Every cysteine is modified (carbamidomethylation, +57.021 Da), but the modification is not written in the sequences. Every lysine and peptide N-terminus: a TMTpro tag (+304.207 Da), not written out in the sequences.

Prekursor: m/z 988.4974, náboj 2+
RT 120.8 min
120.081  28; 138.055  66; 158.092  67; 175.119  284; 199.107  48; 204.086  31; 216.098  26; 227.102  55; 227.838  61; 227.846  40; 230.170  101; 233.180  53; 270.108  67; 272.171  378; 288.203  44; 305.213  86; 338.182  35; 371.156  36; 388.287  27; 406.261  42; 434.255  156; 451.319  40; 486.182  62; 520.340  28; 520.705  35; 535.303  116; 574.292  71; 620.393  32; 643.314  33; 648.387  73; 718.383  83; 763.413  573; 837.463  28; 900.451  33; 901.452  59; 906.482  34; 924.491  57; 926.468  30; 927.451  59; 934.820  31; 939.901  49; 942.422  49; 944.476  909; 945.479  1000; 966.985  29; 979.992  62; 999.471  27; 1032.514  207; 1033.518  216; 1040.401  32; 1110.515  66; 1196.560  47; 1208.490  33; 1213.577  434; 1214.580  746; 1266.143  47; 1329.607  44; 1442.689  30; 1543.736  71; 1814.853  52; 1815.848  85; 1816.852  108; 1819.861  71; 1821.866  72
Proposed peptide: ETLDPGDPETNNTIR
Match confidence: 99%
Calculated mass: 1974.9819 Da
Precursor error: -0.8 ppm
Explained intensity: 60%
Bonds covered: 8 of 14
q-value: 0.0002
Observed mass: 1974.980 Da
Order not shown by the fragments: P5-D7, P8-E9, T10-T13
Marked peaks: 158.092 [y1-NH3] | 175.119 [y1] | 199.107 [PE-CO internal] | 216.098 [TN internal] | 227.102 [PE internal] | 270.108 [DPG internal] | 288.203 [y2] | 305.213 [intact tag] | 406.261 [a1] | 434.255 [b1] | 535.303 [b2] | 620.393 [a3] | 648.387 [b3] | 718.383 [y6] | 763.413 [b4] | 926.468 [y8-H2O] | 927.451 [y8-NH3] | 944.476 [y8] | 945.479 [y8 iso1] | 1032.514 [b7] | 1033.518 [b7 iso1] | 1196.560 [y11-NH3] | 1213.577 [y11]

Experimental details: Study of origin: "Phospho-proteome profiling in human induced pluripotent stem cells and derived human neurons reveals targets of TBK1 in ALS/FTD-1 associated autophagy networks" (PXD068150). The specimen is from Homo sapiens. The sample: method: TMTpro 18-plex, Orbitrap HCD MS2. The digesting enzyme was trypsin. Ion dissociation was performed by HCD.